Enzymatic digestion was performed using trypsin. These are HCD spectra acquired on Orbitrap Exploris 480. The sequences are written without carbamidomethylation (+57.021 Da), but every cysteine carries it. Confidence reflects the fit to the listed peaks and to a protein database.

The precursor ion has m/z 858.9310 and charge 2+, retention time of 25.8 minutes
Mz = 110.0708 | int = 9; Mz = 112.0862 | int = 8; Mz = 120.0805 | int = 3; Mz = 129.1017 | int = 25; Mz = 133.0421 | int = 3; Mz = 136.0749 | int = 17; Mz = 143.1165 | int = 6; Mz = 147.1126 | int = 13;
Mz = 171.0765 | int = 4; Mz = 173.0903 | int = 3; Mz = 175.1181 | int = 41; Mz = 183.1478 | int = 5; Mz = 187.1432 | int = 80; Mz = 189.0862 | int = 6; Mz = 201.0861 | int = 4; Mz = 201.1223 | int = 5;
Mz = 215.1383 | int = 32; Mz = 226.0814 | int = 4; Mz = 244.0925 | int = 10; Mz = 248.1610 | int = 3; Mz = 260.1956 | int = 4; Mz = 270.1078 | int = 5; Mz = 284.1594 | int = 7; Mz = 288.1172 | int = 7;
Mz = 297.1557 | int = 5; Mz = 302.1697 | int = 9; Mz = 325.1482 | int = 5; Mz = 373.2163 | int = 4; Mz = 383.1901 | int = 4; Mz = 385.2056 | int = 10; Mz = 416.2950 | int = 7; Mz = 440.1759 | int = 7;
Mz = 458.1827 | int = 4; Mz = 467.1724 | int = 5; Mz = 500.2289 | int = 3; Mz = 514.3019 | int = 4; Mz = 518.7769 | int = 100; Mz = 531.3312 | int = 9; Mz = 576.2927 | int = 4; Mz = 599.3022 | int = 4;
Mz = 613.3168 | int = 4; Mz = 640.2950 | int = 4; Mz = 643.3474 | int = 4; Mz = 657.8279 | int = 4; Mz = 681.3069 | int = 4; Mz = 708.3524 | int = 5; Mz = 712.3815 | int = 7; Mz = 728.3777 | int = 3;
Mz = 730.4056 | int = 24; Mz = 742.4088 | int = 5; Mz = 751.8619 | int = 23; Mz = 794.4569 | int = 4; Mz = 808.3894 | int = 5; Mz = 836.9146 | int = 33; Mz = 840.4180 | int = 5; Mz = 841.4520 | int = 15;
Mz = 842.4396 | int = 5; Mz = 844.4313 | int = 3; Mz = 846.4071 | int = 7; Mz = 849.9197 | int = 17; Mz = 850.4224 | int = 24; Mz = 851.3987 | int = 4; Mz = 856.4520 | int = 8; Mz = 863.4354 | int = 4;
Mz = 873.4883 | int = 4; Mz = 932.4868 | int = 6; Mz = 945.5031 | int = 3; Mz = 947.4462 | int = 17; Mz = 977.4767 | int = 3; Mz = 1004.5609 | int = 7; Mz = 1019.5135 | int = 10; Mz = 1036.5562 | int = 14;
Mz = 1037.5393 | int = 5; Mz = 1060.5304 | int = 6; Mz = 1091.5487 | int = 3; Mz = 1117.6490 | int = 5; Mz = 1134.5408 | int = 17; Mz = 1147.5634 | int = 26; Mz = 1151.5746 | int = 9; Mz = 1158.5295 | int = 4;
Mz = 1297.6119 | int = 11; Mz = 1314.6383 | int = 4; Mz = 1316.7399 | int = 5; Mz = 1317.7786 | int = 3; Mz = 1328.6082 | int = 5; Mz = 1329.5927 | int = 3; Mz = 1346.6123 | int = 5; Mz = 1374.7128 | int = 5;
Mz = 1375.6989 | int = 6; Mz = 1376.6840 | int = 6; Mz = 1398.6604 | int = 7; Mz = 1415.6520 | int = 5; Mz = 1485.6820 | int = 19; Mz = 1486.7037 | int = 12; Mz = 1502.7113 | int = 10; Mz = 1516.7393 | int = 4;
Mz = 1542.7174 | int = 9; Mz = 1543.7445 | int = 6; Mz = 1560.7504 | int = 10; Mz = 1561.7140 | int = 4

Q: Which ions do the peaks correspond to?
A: {"112.0862": "immonium R-17", "136.0749": "immonium Y", "171.0765": "internal-ST-18", "175.1181": "y1", "187.1432": "a2", "189.0862": "internal-ST", "201.1223": "internal-IS", "215.1383": "b2", "284.1594": "b3-18", "302.1697": "b3", "385.2056": "b4-18", "467.1724": "internal-STYD", "514.3019": "y4-17", "518.7769": "y8^2", "531.3312": "y4", "576.2927": "y9^2", "643.3474": "y5-17", "657.8279": "y10^2", "681.3069": "b6", "708.3524": "y11^2", "742.4088": "y6-17", "751.8619": "y12^2", "849.9197": "p-18^2", "850.4224": "p-17^2", "856.4520": "y7-17", "873.4883": "y7", "1019.5135": "y8-17", "1036.5562": "y8", "1134.5408": "y9-17", "1151.5746": "y9", "1297.6119": "y10-17", "1314.6383": "y10", "1398.6604": "y11-17", "1485.6820": "y12-17", "1502.7113": "y12", "1542.7174": "b13"}

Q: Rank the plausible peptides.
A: TISTYDYNVEVTRR, 0.99

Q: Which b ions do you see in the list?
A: b2, b3, b6 and b13.

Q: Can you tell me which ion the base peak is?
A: m/z: 518.7769 | Ion: y8^2 | Description: the last 8 residues (YNVEVTRR), charge 2+

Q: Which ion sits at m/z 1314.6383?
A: Ion y10 is the peak at m/z 1314.6383: the last 10 residues (YDYNVEVTRR), charge 1+.

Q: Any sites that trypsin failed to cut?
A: Yes, 1: after R13.